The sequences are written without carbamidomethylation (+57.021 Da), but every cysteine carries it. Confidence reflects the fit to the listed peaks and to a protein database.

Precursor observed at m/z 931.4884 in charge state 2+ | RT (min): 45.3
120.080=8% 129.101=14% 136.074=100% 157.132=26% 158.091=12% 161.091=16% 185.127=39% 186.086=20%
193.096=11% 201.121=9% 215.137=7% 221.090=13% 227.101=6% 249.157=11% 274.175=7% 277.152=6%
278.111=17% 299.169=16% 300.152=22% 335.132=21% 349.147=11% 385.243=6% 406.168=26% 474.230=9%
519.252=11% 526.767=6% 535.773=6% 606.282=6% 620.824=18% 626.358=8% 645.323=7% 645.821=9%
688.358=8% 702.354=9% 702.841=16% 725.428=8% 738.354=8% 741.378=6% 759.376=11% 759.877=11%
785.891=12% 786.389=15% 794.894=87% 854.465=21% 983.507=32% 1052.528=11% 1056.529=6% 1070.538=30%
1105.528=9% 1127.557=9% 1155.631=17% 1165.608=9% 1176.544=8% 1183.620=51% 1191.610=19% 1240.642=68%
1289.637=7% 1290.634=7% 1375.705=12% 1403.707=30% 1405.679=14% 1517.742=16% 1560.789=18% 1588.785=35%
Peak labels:
  161.09 y2+ +AA
  274.18 y3+ +I
  185.13 b2+ +LA
  300.15 b3+ +D
  626.36 b6+ +IGR
  725.43 b7+ +V
  854.47 b8+ +E
  983.51 b9+ +E
  1070.54 b10+ +S
  535.77 b10++
  1183.62 b11+ +L
  1240.64 b12+ +G
  620.82 b12++
  1403.71 b13+ +Y
  702.35 b13++
  1517.74 b14+ +N
  759.38 b14++
  1588.79 b15+ +A
  794.89 b15++
  1052.53 b10-H2O+
  526.77 b10-H2O++
  1165.61 b11-H2O+
  785.89 b15-H2O++
  786.39 b15-NH3++
  157.13 a2+
  1155.63 a11+
  1375.71 a13+
  1560.79 a15+
  158.09 internal NA-CO
  186.09 internal NA
  193.10 internal GY-CO
  201.12 internal SL
  221.09 internal GY
  278.11 internal YN
  299.17 internal NAI
  335.13 internal GYN
  349.15 internal YNA
  406.17 internal GYNA
  136.07 immonium Y
  759.88 b14++ isotope
Best candidate: LADIGRVEESLGYNAIAA (confidence 99%)
Chemical formula: C81H132N22O28
Monoisotopic mass: 1860.9581 Da
Mass error: +2.2 ppm
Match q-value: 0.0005
Order not shown by the fragments: L1-A2, I4-R6

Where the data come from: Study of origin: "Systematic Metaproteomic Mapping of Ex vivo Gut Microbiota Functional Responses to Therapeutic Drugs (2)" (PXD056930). Protease used: trypsin. Acquired on Orbitrap Exploris 480 with HCD.